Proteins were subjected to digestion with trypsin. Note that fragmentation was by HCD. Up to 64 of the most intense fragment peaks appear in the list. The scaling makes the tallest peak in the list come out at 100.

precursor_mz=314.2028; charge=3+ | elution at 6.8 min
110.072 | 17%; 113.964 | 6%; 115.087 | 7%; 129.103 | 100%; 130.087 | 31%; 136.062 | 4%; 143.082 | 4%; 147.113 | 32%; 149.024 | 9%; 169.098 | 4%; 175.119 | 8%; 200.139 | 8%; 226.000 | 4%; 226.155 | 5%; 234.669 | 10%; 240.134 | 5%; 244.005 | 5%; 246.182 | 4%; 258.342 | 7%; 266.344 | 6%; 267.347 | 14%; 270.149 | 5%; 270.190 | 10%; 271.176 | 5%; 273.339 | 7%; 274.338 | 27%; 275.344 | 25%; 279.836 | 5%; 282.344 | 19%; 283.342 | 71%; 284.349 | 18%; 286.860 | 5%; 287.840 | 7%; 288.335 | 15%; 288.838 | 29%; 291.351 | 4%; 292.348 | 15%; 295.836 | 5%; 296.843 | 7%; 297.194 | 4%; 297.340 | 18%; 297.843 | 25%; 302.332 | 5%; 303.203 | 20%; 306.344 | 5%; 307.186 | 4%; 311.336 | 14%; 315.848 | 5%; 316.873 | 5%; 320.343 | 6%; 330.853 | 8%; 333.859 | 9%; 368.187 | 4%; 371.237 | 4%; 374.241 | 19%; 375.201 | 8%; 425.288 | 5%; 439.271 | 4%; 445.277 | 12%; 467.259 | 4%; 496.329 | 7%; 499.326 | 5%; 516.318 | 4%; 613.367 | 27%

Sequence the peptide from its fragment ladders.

Neutral mass 939.587 Da (precursor m/z 314.2028, 3+).

y ladder from the C-terminus, baseline water + proton = 19.018:
y1 147.113: +128.095 = K
y2 246.182: +99.069 = V
y3 303.203: +57.021 = G
y4 374.241: +71.038 = A
y5 445.277: +71.036 = A
y6 516.318: +71.041 = A
y7 613.367: +97.049 = P
Interval from the last y ion to the full peptide (MH+): 327.23 = an open gap

For the b series, read from the N-terminus and start from a proton (1.007):
b2 200.139: +199.132 = tentatively A + K, order unknown
b4 425.288: +225.149 = tentatively K + P, order unknown
b5 496.329: +71.041 = A

Joining the ladders at b 200.139 and y 613.367: 128.10 = K

From these steps alone: (199.132 Da)KPAAAGVK.

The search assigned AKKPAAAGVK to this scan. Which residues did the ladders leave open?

AK accounts for the 199.132 gap (calc. 199.132).
The whole peptide comes to 939.587 Da, against 939.587 measured.

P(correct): 99%
Ion assignments: 129.103 [y1-H2O], 130.087 [y1-NH3], 147.113 [y1], 200.139 [b2], 240.134 [int. PAA], 246.182 [y2], 297.194 [int. KPA], 303.203 [y3], 307.186 [y7 2+], 371.237 [y8 2+], 374.241 [y4], 425.288 [b4], 445.277 [y5], 467.259 [int. PAAAGV], 496.329 [b5], 516.318 [y6], 613.367 [y7]